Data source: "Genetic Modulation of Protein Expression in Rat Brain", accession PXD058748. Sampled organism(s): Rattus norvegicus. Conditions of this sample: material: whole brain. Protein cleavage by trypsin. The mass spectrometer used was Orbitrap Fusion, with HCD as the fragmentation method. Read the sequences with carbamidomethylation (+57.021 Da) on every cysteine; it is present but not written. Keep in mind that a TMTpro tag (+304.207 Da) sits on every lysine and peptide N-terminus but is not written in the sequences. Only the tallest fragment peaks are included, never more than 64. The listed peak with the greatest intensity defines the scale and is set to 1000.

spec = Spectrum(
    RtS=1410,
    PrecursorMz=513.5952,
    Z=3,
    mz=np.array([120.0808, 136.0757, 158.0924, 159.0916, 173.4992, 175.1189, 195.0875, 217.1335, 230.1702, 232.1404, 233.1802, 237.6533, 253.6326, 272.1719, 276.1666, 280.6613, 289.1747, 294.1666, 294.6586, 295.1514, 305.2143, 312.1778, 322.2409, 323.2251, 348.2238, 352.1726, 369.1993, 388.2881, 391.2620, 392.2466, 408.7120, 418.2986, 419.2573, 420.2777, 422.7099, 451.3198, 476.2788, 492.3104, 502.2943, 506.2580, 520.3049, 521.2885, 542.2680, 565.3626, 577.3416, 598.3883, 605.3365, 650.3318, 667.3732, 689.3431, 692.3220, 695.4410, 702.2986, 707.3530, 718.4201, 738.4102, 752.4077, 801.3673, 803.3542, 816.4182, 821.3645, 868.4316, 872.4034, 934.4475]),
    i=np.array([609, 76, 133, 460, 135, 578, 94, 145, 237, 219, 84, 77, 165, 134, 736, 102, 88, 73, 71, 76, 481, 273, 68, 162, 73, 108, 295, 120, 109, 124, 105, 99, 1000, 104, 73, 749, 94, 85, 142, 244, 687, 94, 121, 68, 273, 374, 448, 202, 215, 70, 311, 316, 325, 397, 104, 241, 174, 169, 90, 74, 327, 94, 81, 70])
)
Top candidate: NWLEGEHHGR
Confidence in the match: high
Close rivals: none
PTMs: only the fixed ones
Theoretical neutral mass: 1537.7711 Da
Matched intensity: 38%
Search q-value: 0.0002
Species: Rattus norvegicus
Observed mass: 1537.764 Da
Residues whose order the peaks leave open: G5-E6
Annotation: 158.0924 y1-NH3+; 159.0916 imm(W); 175.1189 y1+; 232.1404 y2+; 253.6326 y4++; 305.2143 whole tag; 352.1726 y3-NH3+; 369.1993 y3+; 391.2620 a1+; 419.2573 b1+; 506.2580 y4+; 577.3416 a2+; 605.3365 b2+; 692.3220 y6+; 718.4201 b3+; 803.3542 y7-H2O+; 821.3645 y7+; 934.4475 y8+